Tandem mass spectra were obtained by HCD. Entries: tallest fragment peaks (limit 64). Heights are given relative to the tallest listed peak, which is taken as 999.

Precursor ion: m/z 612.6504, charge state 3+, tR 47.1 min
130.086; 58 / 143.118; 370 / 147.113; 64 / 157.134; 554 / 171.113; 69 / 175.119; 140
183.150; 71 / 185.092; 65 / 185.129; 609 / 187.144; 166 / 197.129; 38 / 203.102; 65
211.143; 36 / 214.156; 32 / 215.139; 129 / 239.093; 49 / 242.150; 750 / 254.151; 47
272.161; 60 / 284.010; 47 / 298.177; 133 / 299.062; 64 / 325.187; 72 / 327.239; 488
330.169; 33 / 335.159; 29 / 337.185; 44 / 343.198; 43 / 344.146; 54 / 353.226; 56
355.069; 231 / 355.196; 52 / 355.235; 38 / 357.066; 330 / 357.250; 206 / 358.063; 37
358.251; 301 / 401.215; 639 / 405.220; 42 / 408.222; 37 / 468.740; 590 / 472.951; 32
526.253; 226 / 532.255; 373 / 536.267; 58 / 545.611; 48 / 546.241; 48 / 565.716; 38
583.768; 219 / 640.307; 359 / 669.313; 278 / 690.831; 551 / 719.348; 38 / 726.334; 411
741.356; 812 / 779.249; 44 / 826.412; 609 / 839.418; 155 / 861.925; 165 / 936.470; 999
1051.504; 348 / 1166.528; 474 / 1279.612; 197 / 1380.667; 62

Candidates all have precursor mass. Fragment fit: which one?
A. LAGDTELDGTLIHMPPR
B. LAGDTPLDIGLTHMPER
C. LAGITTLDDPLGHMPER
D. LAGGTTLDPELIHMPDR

Answer: C
A count of matched b and y ions gives 5 for A, 9 for B, 23 for C and 5 for D.

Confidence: 0.99
Matched peaks: 143.118: int GI-CO | 157.134: a2 | 171.113: int GI | 175.119: y1 | 183.150: int PL-CO | 185.092: int TT-H2O | 185.129: b2 | 187.144: int IT-CO | 197.129: int IT-H2O | 203.102: int TT | 211.143: int PL | 214.156: a3 | 215.139: int IT | 242.150: b3 | 254.151: int GIT-H2O | 272.161: int GIT | 327.239: a4 | 330.169: int TLD | 335.159: y5++ | 343.198: int AGIT | 344.146: int LDD | 355.235: b4 | 401.215: y3 | 468.740: y8++ | 526.253: y9++ | 532.255: y4 | 536.267: int PLGHM | 583.768: y10++ | 640.307: y11++ | 669.313: y5 | 690.831: y12++ | 726.334: y6 | 741.356: y13++ | 826.412: y15++ | 839.418: y7 | 861.925: y16++ | 936.470: y8 | 1051.504: y9 | 1166.528: y10 | 1279.612: y11 | 1380.667: y12